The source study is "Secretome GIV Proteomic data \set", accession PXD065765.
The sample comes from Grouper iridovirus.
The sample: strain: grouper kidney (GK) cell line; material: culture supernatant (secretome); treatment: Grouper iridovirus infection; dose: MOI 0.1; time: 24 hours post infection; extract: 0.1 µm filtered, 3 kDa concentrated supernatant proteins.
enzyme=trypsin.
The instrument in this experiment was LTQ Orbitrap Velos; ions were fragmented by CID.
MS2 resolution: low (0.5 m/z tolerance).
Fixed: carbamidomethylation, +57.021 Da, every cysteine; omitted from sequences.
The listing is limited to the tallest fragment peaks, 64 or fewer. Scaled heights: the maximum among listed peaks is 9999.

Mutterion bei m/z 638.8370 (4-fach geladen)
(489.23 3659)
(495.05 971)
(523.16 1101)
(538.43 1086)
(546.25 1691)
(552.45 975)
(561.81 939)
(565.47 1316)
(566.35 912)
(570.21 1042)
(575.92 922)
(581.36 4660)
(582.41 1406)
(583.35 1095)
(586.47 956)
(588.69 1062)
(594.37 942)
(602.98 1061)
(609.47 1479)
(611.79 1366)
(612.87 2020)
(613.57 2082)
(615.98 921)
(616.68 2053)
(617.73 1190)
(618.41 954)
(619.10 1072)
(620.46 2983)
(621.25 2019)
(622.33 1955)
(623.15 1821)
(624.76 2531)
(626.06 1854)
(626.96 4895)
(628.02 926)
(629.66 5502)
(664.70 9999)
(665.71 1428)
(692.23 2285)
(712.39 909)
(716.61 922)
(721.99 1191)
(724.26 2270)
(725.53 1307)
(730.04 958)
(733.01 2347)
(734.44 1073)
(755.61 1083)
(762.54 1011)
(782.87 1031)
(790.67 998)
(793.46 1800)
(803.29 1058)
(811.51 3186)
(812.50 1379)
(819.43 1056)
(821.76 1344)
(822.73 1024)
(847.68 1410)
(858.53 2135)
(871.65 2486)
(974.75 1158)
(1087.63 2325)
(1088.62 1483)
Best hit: RPIELSDYIHPVCLPDKQTAAK via the M+1 peak
Confidence: 0.85
PTMs: only the fixed ones
Chemical formula: C113H183N31O34S
Backbone bonds with an ion: 6 of 21
Organism: Bos taurus
Precursor neutral mass: 2551.319 Da (M+1 peak)
Residues whose order the peaks leave open: R1-L5, S6-D7, Y8-I9, V12-L14, P15-K22
Fragment ions: {"y(8)": 858.53, "y(11)++": 615.98, "y(12)++": 664.70, "y(13)++": 733.01, "y(13)+++": 489.23, "y(15)+++": 581.36, "b(5)": 609.47, "b(7)": 811.51, "b(9)": 1087.63, "b(14)++": 847.68, "b(7) isotope": 812.50, "b(9) isotope": 1088.62}